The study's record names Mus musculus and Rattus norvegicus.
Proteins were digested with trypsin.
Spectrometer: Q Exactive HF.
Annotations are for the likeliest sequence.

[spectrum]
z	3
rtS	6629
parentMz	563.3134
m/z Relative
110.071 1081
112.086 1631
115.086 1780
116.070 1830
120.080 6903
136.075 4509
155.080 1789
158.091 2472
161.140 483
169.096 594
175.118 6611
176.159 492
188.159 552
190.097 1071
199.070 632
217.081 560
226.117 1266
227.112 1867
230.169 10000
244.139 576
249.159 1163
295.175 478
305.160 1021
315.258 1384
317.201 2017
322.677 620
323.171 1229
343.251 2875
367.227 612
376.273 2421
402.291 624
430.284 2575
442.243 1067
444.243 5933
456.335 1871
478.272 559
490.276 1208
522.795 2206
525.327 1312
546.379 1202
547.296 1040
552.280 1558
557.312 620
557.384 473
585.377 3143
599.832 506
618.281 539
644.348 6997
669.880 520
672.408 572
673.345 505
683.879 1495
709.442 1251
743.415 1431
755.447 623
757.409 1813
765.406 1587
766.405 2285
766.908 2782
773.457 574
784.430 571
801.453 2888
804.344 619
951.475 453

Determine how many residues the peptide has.
13 residues long.

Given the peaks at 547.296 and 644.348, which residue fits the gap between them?
The two peaks differ by 97.052; this matches proline (P), residue mass 97.053.

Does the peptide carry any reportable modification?
Yes, it is modified: a TMT 6/10/11-plex tag on the N-terminus.

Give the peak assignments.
[(230.169, "cleaved tag"), (644.348, "y6"), (120.080, "Imm-F"), (175.118, "y1"), (444.243, "y8++"), (585.377, "b3"), (801.453, "b5"), (343.251, "b1"), (158.091, "y1-NH3"), (522.795, "b7++"), (456.335, "b2"), (757.409, "b12++"), (155.080, "internal PG"), (112.086, "Imm-R-NH3"), (552.280, "y10++"), (683.879, "b11++"), (315.258, "a1"), (226.117, "internal GPA"), (323.171, "internal PGPA"), (490.276, "y4"), (547.296, "y5"), (305.160, "y2-NH3"), (199.070, "internal ES-H2O"), (322.677, "y6++"), (557.312, "p-H2O+++"), (169.096, "internal PA"), (244.139, "internal SR"), (773.457, "a5"), (672.408, "b4"), (217.081, "internal ES"), (599.832, "b9++"), (673.345, "y12++"), (557.384, "a3")]

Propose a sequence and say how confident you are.
[+229.1629]-LLESESRPGPAFR
Estimated confidence: secure

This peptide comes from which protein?
BRCA1-A complex subunit Abraxas 1 (ABRAXAS1, Q5I0F1, Rattus norvegicus), residues 360 to 372.

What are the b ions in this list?
b1, b2, b3, b4, b5, b7, b9, b11 and b12.

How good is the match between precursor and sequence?
The calculated m/z is 563.3158, so the error is -4.3 ppm.